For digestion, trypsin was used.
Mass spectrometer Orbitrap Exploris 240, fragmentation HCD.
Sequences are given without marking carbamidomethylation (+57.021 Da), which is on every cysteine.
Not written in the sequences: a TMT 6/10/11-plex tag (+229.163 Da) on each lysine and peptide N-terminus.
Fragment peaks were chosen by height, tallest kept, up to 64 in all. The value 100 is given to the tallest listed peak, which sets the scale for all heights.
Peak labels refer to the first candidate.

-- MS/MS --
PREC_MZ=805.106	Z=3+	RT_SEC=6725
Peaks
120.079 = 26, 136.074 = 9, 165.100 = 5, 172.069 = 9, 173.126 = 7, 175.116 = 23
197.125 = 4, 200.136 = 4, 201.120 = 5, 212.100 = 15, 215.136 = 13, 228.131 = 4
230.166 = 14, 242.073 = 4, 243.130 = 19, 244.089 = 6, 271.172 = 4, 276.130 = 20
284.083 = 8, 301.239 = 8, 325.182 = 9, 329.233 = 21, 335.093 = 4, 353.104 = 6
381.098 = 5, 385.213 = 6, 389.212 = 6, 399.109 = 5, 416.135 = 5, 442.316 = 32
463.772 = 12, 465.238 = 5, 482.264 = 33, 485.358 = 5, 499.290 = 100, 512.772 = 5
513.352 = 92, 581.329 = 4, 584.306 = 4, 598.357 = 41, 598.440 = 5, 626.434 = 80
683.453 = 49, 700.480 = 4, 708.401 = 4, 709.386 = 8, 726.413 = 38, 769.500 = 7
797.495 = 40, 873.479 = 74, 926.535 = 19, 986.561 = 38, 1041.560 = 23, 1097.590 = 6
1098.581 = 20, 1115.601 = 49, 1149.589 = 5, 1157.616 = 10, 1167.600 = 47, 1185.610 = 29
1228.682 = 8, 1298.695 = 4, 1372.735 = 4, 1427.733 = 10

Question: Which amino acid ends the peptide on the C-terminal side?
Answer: Arginine, symbol R.

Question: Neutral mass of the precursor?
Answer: 2412.296 Da, from (m/z − 1.00728) × 3.

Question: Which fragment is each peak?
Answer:
175.12: y1
499.29: y4
598.36: y5
726.41: y6
873.48: y7
986.56: y8
1115.60: y9
1228.68: y10
1372.74: y12
329.23: b1
442.32: b2
513.35: b3
626.43: b4
683.45: b5
797.50: b6
926.54: b7
1041.56: b8
1098.58: b9
1185.61: b10
1298.70: b11
1427.73: b12
271.17: y2-NH3
385.21: y3-NH3
482.26: y4-NH3
581.33: y5-NH3
709.39: y6-NH3
1097.59: y9-H2O
1167.60: b10-H2O
301.24: a1
485.36: a3
598.44: a4
769.50: a6
1157.62: a10
172.07: int. GN
173.13: int. SI-CO
197.13: int. VP
200.14: int. QV-CO
201.12: int. SI
212.10: int. PN
215.14: int. IE-CO
228.13: int. QV
243.13: int. IE
244.09: int. NE
276.13: int. FQ
325.18: int. QVP
389.21: int. IFQ
416.14: int. GNED
120.08: imm. F
230.17: intact tag

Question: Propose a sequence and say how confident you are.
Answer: VLALGNEDGSIEIFQVPNLR
How sure: 99%